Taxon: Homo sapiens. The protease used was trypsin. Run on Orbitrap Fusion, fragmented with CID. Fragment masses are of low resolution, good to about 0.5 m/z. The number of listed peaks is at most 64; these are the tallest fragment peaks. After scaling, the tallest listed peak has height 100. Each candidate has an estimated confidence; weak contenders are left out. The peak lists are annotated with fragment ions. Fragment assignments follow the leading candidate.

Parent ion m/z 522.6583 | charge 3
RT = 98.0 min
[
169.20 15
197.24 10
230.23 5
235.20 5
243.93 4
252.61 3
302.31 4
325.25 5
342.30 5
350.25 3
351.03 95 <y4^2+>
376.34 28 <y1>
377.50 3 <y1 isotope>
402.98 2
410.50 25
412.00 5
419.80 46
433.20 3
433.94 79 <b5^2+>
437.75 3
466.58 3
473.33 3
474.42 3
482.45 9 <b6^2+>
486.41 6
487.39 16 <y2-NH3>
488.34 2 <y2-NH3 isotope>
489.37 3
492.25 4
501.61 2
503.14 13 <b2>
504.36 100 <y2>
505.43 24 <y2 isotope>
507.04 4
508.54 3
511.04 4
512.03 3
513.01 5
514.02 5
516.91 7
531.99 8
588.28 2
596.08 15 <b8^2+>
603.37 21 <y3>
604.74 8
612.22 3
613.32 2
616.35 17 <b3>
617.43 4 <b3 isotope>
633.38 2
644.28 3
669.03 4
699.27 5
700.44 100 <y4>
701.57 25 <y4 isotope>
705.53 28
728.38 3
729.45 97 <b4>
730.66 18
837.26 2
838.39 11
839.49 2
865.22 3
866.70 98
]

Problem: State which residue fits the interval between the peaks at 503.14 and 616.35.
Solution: That is a gap of 113.21, so it matches leucine or isoleucine (L/I) (residue mass 113.08).

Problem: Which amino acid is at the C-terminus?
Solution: The residue is lysine (K).

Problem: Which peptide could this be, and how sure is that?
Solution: (tmt)-IC(cam)LLHPVQK(tmt) (prob. 99%)

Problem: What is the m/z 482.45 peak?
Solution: What appears at m/z 482.45 is b6^2+, namely the first 6 residues (ICLLHP), charge 2+.

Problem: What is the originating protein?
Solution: Endothelin receptor type B (EDNRB, P24530), residues 254 to 262.